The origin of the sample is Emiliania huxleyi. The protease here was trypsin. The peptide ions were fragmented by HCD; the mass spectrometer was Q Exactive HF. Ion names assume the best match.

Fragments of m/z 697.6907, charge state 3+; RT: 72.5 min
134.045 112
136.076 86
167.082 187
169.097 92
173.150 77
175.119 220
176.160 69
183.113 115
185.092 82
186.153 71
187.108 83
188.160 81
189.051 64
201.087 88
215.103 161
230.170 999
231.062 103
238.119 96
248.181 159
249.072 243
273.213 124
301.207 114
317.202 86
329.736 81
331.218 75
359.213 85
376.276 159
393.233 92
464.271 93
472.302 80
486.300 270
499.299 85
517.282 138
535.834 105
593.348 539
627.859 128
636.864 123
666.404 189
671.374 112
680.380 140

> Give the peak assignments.
134.045 y1 +D, 249.072 y2 +D, 301.207 b1 +(+229.16)-A, 329.736 b2(2+) +K(+229.16), 486.300 b5(2+) +PSE, 535.834 b6(2+) +V, 593.348 b7(2+) +D, 636.864 b8(2+) +S, 680.380 b9(2+) +S, 231.062 y2-18, 627.859 b8-18(2+), 671.374 b9-18(2+), 273.213 a1, 230.170 tag ion

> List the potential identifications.
(+229.16)-AK(+229.16)PSEVDSSPSAEVDD (near certain)

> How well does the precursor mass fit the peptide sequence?
Against the calculated m/z of 697.6880, the error is +3.9 ppm.

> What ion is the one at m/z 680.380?
m/z 680.380 represents b9(2+), namely the first 9 residues (AKPSEVDSS), charge 2+.

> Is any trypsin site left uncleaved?
Missed cleavages: none.